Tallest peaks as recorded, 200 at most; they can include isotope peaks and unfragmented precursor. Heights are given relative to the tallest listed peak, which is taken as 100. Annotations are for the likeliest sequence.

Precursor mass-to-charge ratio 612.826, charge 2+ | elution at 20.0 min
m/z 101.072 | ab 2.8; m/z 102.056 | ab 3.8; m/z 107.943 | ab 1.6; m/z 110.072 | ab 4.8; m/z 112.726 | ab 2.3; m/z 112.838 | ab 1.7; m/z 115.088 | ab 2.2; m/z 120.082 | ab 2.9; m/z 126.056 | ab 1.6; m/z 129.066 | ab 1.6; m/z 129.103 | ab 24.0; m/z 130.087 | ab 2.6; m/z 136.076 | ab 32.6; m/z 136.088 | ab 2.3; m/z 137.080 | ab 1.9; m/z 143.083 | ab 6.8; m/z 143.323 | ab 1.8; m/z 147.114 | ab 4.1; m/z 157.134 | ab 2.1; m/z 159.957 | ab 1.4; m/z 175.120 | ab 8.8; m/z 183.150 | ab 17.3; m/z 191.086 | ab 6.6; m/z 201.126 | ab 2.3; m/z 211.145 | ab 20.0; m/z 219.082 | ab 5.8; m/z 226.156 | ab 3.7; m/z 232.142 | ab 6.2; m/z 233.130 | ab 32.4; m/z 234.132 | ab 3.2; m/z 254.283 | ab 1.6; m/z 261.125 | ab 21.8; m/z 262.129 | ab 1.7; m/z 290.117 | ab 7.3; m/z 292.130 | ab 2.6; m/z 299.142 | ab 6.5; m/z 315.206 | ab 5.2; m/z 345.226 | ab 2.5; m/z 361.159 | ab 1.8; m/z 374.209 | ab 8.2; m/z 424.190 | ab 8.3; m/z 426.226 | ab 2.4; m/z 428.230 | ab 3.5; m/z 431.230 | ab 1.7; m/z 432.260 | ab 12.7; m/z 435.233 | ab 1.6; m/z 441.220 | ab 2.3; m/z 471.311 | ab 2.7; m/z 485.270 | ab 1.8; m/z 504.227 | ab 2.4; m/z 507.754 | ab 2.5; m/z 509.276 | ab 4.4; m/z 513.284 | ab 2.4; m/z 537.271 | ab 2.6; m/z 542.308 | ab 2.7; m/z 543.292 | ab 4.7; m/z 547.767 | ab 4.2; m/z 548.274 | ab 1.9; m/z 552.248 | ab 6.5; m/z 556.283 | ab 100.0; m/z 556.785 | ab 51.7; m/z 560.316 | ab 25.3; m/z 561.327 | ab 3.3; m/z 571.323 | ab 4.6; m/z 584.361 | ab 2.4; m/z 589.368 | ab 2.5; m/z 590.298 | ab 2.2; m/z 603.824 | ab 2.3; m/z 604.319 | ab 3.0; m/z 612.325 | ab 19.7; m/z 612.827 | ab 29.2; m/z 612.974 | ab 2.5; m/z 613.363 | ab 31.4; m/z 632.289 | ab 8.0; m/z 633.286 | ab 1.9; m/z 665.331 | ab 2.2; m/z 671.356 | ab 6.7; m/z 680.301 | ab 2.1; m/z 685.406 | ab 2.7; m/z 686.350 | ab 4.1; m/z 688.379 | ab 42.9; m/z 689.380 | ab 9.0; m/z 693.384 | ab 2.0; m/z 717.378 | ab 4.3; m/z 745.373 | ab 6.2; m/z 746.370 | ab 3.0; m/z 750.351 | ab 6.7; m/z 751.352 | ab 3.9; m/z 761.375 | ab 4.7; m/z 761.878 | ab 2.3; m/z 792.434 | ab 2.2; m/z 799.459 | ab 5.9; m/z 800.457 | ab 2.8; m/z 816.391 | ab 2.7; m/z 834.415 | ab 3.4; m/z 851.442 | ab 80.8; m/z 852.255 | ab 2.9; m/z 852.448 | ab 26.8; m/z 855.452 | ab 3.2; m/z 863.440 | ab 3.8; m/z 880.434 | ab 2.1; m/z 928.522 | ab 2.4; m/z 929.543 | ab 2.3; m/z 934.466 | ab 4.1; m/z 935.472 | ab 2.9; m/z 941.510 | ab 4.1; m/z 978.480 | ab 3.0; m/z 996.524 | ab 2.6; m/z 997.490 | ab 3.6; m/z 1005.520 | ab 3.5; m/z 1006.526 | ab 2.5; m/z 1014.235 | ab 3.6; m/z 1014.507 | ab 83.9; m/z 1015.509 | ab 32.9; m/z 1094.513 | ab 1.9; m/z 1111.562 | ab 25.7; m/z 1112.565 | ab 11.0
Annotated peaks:
101.072: imm(Q)
136.076: imm(Y)
137.080: imm(Y) isotope
175.120: y1+
183.150: a2+
201.126: internal-SL
211.145: b2+
232.142: y2+
233.130: internal-PY-CO
234.132: internal-PY-CO isotope
261.125: internal-PY
262.129: internal-PY isotope
292.130: internal-YQ
345.226: y3+
374.209: b3+
424.190: internal-PYY
426.226: y7++
432.260: y4+
507.754: y8++
509.276: a4+
537.271: b4+
542.308: y5-H2O+
543.292: y5-NH3+
547.767: y9-NH3++
552.248: internal-PYYQ
556.283: y9++
556.785: y9++ isotope
560.316: y5+
603.824: prec-H2O++
604.319: prec-NH3++
612.827: prec++
665.331: b5+
671.356: y6-NH3+
688.379: y6+
689.380: y6+ isotope
834.415: y7-NH3+
851.442: y7+
852.448: y7+ isotope
880.434: b7+
997.490: y8-NH3+
1014.507: y8+
1015.509: y8+ isotope
1111.562: y9+
1112.565: y9+ isotope
Shortlist:
- LPYYQQSLGR - secure, 99%
Modified residues: none
Formula: C56H85N15O16
Calculated mass: 1223.6299 Da
Share of listed intensity explained: 71%
Backbone bonds with an ion: 9 of 9
Protein match: Phenylacetate-coenzyme A ligase (DEACI_0825, A0A8S0XCR7)
Neutral mass: 1223.637 Da
Order taken from the database: none

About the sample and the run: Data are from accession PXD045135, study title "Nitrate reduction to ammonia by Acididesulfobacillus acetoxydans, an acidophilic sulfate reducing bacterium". This one is from Acididesulfobacillus acetoxydans. Recorded for this sample: strain: DSM 29876; material: cells; medium: anoxic basal medium with glycerol and yeast extract; time: mid-exponential phase; treatment: nitrate as electron acceptor (20 mM nitrate). Protease for the digest: trypsin. The instrument was Orbitrap Exploris 480, and the fragmentation method was HCD.